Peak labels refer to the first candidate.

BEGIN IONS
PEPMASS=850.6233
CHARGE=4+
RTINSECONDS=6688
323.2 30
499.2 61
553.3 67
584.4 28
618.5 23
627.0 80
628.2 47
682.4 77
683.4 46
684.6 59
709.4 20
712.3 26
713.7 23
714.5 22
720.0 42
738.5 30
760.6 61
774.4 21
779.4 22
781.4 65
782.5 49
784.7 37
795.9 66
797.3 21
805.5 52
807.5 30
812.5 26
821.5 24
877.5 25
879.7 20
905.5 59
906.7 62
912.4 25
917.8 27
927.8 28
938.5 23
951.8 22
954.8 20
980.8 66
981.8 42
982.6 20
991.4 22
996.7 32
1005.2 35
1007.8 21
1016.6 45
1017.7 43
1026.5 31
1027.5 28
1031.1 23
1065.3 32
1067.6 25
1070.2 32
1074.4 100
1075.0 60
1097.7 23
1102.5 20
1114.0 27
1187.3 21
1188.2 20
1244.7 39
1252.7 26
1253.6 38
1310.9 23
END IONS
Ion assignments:
553.3,y4
682.4,y5 +E
781.4,y6 +V
912.4,y7 +M
1253.6,y10 +PEN(+0.98)
905.5,y15++
1070.2,y18++ +EEA
709.4,b6
760.6,b12++
795.9,b13++ +A
980.8,b16++ +IEQ
1016.6,b17++ +A
1074.4,b18++ +D
1187.3,b20++ +PE
1244.7,b21++ +N(+0.98)
Candidate sequences:
- EHMPTLEEFFEEAIEQADPEN(+0.98)MVENEYK | moderate
- EHMPTLEEFFEEAIEQ(+0.98)ADPENMVENEYK | very low
The doubt is over which residue is modified.
Protein: THO complex subunit 1 (THOC1, Q96FV9) | Species: Homo sapiens

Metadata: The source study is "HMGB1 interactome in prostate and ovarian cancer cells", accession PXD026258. The sample was sourced from Homo sapiens. Recorded for this sample: material: cancer cells. Enzyme used for proteolysis: trypsin. Note that the data were acquired on LTQ Orbitrap Velos with CID fragmentation. Fragments were measured at unit resolution, so match them within 0.5 m/z.